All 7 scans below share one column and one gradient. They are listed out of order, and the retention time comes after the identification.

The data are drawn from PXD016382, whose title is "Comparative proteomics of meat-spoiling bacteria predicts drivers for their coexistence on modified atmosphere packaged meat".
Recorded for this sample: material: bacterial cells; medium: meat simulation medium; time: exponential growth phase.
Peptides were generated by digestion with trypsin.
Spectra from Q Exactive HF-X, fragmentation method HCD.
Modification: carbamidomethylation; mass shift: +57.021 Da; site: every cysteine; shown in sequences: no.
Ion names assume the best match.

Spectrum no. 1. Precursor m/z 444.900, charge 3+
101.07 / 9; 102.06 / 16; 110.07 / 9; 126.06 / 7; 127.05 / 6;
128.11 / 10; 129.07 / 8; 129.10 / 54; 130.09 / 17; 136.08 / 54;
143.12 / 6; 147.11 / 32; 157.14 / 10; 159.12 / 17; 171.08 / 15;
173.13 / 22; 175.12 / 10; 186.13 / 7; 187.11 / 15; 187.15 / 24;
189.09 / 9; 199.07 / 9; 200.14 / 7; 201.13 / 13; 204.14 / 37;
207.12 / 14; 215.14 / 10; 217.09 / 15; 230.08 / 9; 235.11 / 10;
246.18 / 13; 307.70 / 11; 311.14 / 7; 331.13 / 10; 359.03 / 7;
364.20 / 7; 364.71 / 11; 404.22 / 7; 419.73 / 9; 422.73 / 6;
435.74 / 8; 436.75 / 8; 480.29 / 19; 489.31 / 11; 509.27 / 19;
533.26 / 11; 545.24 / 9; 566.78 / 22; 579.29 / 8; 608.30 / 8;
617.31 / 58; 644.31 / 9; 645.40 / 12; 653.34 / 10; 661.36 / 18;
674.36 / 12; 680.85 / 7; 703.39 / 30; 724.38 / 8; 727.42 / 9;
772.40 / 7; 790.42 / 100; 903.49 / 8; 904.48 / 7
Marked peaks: y1 147.11, y2 204.14, y4 404.22, y5 533.26, y6 661.36, y8 903.49, y9++ 509.27, y10++ 566.78, y11++ 617.31, b2 201.13, y1-H2O 129.10, y1-NH3 130.09, y2-H2O 186.13, y2-NH3 187.11, y11-H2O++ 608.30, a2 173.13, int TN(deam)N 331.13, imm. E 102.06
Candidates, best first:
1) VTN(deam)NLEKEAEGK (confidence 0.95)
Eluted at 30.8 min

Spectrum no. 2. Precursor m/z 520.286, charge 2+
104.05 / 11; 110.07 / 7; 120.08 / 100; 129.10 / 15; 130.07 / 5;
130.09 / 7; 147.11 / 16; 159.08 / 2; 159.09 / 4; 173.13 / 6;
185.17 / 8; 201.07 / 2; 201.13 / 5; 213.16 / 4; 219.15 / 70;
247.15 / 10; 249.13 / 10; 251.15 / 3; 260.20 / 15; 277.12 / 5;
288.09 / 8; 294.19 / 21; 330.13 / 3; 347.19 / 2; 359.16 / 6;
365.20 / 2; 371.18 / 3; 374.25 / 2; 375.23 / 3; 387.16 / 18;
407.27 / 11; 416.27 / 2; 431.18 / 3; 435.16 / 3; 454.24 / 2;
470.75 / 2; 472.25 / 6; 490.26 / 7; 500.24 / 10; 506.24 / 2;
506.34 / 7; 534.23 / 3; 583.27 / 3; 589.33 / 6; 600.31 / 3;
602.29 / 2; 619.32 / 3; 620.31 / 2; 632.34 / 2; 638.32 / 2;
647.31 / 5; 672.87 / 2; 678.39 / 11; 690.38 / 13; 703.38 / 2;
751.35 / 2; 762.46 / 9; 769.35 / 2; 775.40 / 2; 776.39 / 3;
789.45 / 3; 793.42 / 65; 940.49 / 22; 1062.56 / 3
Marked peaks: y1 147.11, y2 294.19, y3 407.27, y4 506.34, y6 678.39, y7 793.42, y8 940.49, y8++ 470.75, b2 247.15, b5 534.23, y1-H2O 129.10, y1-NH3 130.09, y7-H2O 775.40, y7-NH3 776.39, a2 219.15, a5 506.24, int VI-CO 185.17, int VI 213.16, int N(deam)GD 288.09, int N(deam)GDV 387.16, int FN(deam)GD 435.16, imm. F 120.08
Candidates, best first:
1) VFN(deam)GDVIFK (confidence 0.99)
Eluted at 51.5 min

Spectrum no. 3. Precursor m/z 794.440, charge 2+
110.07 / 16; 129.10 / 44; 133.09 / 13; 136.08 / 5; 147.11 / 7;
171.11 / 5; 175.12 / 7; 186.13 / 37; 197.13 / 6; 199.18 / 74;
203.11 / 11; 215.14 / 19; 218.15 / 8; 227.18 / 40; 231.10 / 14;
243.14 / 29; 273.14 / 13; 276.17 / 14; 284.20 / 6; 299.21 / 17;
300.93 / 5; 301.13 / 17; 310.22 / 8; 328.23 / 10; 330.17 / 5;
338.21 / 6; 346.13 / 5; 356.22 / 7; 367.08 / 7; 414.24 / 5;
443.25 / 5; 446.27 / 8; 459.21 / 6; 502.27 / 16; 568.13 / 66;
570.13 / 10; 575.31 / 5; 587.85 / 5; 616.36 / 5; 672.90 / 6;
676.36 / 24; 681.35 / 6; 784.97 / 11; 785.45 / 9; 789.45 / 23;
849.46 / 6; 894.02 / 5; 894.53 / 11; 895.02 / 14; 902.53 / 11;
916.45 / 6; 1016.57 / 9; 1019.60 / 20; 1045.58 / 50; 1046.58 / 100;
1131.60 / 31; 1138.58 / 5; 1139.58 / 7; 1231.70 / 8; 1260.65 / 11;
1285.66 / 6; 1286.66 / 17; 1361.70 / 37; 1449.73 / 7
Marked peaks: y1 147.11, y2 218.15, y4 446.27, y5 575.31, y6 676.36, y7 789.45, y8 902.53, y9 1016.57, y10 1131.60, y11 1260.65, y12 1361.70, y12++ 681.35, b2 227.18, b3 328.23, y1-H2O 129.10, y8-NH3++ 443.25, b3-H2O 310.22, a2 199.18, int TEN(deam) 346.13, int ITEN(deam) 459.21
Candidates, best first:
1) IITEN(deam)NIITEDIAK (confidence 0.90)
2) IITENN(deam)IITEDIAK (confidence 0.05)
Too few site-determining ions to place the modification firmly.
Eluted at 51.5 min

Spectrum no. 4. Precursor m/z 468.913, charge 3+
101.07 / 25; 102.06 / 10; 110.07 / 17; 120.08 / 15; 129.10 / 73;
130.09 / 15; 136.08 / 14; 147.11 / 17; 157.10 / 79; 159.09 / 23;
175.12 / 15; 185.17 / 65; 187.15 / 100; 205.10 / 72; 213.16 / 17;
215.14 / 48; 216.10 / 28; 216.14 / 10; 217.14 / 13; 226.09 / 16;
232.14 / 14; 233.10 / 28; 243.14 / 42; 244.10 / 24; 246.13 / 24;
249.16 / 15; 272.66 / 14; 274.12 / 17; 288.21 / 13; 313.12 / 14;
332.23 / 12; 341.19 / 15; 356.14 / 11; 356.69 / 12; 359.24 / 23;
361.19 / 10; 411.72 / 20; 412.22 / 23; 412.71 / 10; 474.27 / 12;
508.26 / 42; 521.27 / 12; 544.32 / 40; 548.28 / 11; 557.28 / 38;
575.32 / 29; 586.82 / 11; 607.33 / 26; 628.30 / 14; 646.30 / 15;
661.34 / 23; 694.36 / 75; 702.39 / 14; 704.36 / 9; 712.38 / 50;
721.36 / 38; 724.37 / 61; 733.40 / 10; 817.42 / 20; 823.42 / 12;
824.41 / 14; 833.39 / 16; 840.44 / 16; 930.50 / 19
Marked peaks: y1 147.11, y3 332.23, y5 544.32, y5++ 272.66, y7 702.39, y8 817.42, y9 930.50, y11++ 586.82, b2 233.10, y1-H2O 129.10, y1-NH3 130.09, y10-H2O++ 521.27, a2 205.10, imm. E 102.06
Candidates, best first:
1) TMIELDGTPN(deam)KGK (confidence 0.98)
Eluted at 38.4 min

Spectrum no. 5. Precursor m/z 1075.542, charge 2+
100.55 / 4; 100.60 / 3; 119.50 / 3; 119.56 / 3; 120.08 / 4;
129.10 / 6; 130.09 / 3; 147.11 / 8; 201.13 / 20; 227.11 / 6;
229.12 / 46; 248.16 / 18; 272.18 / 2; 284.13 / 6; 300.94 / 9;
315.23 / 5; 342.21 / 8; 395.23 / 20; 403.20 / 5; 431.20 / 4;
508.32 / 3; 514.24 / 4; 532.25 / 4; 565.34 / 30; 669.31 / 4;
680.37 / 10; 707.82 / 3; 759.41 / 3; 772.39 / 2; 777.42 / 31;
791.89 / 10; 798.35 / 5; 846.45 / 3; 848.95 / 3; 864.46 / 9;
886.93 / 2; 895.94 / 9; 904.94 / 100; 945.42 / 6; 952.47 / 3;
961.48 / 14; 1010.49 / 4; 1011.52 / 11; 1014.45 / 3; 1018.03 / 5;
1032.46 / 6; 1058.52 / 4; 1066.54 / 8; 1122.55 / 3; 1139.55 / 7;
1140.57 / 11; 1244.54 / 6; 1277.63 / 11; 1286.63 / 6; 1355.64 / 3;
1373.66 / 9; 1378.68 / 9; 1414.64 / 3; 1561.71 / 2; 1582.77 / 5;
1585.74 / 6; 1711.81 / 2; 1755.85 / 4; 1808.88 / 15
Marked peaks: y1 147.11, y2 248.16, y3 395.23, y4 508.32, y5 565.34, y6 680.37, y7 777.42, y8 864.46, y9 1011.52, y10 1140.57, y11 1277.63, y12 1378.68, y14 1582.77, y14++ 791.89, y15 1711.81, y16 1808.88, y16++ 904.94, y17++ 961.48, y18++ 1018.03, b2 229.12, b3 342.21, b10 1139.55, b11 1286.63, b12 1373.66, b14 1585.74, b16 1755.85, y1-H2O 129.10, y1-NH3 130.09, y7-H2O 759.41, y8-H2O 846.45, y16-H2O++ 895.94, y17-H2O++ 952.47, b12-H2O 1355.64, a2 201.13, parent-H2O++ 1066.54, int PE 227.11, int PEG 284.13, int PEGF 431.20, int PEGFT 532.25, int PEGFTH 669.31, imm. F 120.08
Candidates, best first:
1) DLLPEGFTHEFSPN(deam)GIFTK (confidence 0.99)
Eluted at 60.2 min

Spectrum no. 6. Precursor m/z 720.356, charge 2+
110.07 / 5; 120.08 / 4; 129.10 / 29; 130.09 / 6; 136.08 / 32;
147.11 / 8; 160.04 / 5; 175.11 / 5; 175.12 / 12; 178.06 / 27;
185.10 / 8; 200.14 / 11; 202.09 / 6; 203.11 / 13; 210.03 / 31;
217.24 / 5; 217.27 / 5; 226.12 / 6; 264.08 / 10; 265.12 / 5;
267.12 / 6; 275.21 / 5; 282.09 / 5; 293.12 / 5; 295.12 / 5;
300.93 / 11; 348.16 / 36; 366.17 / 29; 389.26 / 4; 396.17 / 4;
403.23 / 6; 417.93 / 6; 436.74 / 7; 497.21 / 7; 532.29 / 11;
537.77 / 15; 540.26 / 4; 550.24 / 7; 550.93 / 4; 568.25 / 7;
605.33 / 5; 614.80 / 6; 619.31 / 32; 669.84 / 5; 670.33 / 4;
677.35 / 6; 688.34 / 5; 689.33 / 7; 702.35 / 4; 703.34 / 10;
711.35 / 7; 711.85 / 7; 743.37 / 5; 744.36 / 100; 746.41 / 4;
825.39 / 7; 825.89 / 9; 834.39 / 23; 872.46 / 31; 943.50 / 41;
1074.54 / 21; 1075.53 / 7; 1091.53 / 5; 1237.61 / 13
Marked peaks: y1 175.12, y3 403.23, y6 744.36, y7 872.46, y7++ 436.74, y8 943.50, y9 1074.54, y9++ 537.77, y10 1237.61, y10++ 619.31, y11++ 669.84, b2 203.11, b3 366.17, b4 497.21, b5 568.25, b2-H2O 185.10, b3-H2O 348.16, b5-H2O 550.24, a2 175.11, a5 540.26, parent-H2O++ 711.35, parent-NH3++ 711.85, int AK 200.14, int TY 265.12, int YM-CO 267.12, int YM 295.12, int TYM 396.17, imm. Y 136.08
Candidates, best first:
1) TTYMAKPN(deam)EVER (confidence 0.95)
Eluted at 31.4 min

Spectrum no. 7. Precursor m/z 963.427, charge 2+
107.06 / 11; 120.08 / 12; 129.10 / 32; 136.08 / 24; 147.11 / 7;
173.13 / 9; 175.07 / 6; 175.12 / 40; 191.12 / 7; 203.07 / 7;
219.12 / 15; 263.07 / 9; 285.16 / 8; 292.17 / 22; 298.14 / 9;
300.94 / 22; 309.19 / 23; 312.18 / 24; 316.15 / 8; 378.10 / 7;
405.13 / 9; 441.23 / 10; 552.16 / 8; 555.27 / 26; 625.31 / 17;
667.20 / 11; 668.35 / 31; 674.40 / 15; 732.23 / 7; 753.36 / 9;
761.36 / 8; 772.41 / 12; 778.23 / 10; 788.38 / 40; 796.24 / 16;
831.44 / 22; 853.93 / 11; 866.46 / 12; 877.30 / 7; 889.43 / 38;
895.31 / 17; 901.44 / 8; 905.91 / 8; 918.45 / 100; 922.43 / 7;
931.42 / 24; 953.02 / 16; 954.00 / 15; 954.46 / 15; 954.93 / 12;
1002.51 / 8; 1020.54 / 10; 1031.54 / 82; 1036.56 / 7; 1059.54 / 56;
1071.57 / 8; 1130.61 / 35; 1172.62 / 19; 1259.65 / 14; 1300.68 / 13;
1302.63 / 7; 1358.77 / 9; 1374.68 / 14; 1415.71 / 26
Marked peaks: y1 175.12, y2 312.18, y3 441.23, y4 555.27, y5 668.35, y7 918.45, y8 1031.54, y9 1130.61, y10 1259.65, y11 1374.68, y12++ 761.36, y15++ 905.91, b2 203.07, b4 405.13, b5 552.16, b6 667.20, b7 796.24, b8 895.31, b7-H2O 778.23, b8-H2O 877.30, a2 175.07, parent-CH4SO++ 931.42, int DM(ox) 263.07, int DM(ox)D 378.10, imm. Y 136.08
Candidates, best first:
1) DSSDM(ox)DEVISYLNEHR (confidence 0.99)
Eluted at 49.2 min